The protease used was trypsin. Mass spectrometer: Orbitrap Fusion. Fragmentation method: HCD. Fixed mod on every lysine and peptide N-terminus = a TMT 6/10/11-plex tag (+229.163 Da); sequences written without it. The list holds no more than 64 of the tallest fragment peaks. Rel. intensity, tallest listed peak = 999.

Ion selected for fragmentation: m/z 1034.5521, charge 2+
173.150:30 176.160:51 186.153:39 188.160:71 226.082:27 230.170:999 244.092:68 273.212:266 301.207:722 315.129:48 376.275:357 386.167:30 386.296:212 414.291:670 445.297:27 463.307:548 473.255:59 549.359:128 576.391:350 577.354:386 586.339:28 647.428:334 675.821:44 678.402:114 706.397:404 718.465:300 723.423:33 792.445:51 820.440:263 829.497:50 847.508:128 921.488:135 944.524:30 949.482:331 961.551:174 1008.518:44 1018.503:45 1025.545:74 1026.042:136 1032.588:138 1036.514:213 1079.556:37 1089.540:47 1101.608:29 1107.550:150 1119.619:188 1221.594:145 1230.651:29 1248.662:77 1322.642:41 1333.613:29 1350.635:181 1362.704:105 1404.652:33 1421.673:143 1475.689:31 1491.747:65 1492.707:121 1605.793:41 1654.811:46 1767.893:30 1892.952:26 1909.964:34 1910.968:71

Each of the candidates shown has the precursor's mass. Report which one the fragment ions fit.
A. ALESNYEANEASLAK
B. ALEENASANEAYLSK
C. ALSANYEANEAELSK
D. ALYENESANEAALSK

Answer: D (ALYENESANEAALSK). Matches among the b and y ions: 15 for A, 9 for B, 9 for C and 27 for D.

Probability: 0.99
Peak labels: intact tag 230.170, b1+ 301.207, b2+ 414.291, y2+ 463.307, b4+ 706.397, b3+ 577.354, y1+ 376.275, y3+ 576.391, y4+ 647.428, b6+ 949.482, y5+ 718.465, a1+ 273.212, b5+ 820.440, b7+ 1036.514, a2+ 386.296, y9+ 1119.619, b10+ 1350.635, y7+ 961.551, b8+ 1107.550, b9+ 1221.594, b11+ 1421.673, y8+ 1032.588, precursor-NH3++ 1026.042, a6+ 921.488, a3+ 549.359, y6+ 847.508, b12+ 1492.707, a4+ 678.402, y11+ 1362.704, y10+ 1248.662, precursor-H2O++ 1025.545, internal EN 244.092, y12+ 1491.747, a5+ 792.445, y6-H2O+ 829.497, internal ANE 315.129, b8-H2O+ 1089.540, y13+ 1654.811, b7-H2O+ 1018.503, a7+ 1008.518, b13+ 1605.793, a10+ 1322.642, a8+ 1079.556, b11-NH3+ 1404.652, b12-NH3+ 1475.689, internal ANEA 386.167, y14+ 1767.893, y7-NH3+ 944.524, y10-H2O+ 1230.651, y9-H2O+ 1101.608, b10-NH3+ 1333.613, internal EN-H2O 226.082, y2-H2O+ 445.297